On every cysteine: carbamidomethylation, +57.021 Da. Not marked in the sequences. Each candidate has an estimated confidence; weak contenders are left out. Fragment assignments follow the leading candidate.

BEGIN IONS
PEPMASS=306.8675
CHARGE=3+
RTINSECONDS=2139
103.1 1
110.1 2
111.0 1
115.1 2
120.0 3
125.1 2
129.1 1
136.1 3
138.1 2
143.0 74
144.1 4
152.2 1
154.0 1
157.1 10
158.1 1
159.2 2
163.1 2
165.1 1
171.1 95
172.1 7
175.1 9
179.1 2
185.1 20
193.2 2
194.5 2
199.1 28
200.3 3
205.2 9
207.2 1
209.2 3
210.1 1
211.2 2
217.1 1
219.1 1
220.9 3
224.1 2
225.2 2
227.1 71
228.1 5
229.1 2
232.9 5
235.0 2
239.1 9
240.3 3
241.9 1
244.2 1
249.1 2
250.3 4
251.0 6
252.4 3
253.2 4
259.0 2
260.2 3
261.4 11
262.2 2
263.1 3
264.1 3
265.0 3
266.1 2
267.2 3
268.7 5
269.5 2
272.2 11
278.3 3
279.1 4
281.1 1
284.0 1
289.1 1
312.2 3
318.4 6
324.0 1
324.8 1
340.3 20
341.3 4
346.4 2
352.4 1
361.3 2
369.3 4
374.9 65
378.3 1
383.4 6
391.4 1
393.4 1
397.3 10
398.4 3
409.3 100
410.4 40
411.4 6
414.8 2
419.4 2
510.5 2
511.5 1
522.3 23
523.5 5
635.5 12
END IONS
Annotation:
175.1,y1+ +R
312.2,y2+ +H
409.3,y3+ +P
205.2,y3++
522.3,y4+ +I
635.5,y5+ +L
374.9,y6++ +I
171.1,b2+ +VA
397.3,b4+ +IL
199.1,b4++
157.1,y1-H2O+
143.0,a2+
110.1,H immonium
398.4,b4+ 13C
523.5,y4+ 13C
ID: VAILIPHR
Confidence: 99%
Lower-ranked matches: nothing close
Molecular formula: C43H75N13O9; Calculated mass: 917.5811 Da; Matched intensity: 56%; Cleavages seen: 6 of 7; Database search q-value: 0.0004; Neutral mass: 917.581 Da; Stretches of unproven order: V1-A2

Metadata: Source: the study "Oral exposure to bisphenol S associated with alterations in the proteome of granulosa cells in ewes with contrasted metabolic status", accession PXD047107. organism=Ovis aries. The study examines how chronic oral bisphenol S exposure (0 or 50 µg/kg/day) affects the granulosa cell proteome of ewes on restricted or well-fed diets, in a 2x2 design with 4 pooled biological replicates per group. Experimental condition: strain: Ile-de-France; material: granulosa cells from preovulatory follicles; fraction: gel band 3. Protease used: trypsin. Recorded on LTQ Orbitrap Velos. MS2 resolution: low (0.5 m/z tolerance).